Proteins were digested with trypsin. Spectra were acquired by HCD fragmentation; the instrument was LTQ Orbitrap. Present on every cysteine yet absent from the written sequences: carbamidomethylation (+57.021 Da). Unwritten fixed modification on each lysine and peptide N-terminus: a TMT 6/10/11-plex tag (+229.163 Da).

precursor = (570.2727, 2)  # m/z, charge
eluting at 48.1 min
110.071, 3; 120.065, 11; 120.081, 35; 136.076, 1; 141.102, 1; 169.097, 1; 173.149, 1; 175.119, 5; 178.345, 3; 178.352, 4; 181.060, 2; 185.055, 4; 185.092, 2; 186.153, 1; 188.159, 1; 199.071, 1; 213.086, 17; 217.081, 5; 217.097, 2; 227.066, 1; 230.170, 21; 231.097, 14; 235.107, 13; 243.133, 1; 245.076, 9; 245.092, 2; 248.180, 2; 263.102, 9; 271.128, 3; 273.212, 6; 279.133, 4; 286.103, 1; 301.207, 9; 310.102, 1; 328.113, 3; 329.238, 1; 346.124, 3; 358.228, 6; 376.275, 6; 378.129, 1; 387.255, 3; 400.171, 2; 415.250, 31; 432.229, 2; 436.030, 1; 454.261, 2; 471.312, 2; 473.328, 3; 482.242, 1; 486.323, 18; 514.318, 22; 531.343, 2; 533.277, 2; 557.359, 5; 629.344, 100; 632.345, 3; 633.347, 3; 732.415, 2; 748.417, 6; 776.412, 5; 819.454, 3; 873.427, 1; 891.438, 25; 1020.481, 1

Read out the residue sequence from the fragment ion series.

The 2+ precursor ion, m/z 570.2727, has neutral mass 1138.531 Da.

For the b series, read from the N-terminus and start from a proton (1.007):
b1 301.207: +300.200 = A with the terminal +229.16
b2 358.228: +57.021 = G
b3 415.250: +57.022 = G
b4 514.318: +99.068 = V
b5 629.344: +115.026 = D
b6 776.412: +147.068 = F
b7 891.438: +115.026 = D
b8 1020.481: +129.043 = E
(MH+ - H2O) less the final b ion: 101.05 = T

The matching sequence is AGGVDFDET, which has a calculated mass of 1138.535 Da.

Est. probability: 99%
Peak assignments:
120.065 → y1
301.207 → b1
358.228 → b2
415.250 → b3
514.318 → b4
629.344 → b5
776.412 → b6
891.438 → b7
1020.481 → b8
231.097 → y2-H2O
346.124 → y3-H2O
873.427 → b7-H2O
273.212 → a1
387.255 → a3
486.323 → a4
748.417 → a6
217.081 → internal DE-CO
227.066 → internal DE-H2O
235.107 → internal DF-CO
245.076 → internal DE
263.102 → internal DF
378.129 → internal DFD
120.081 → F immonium
230.170 → whole tag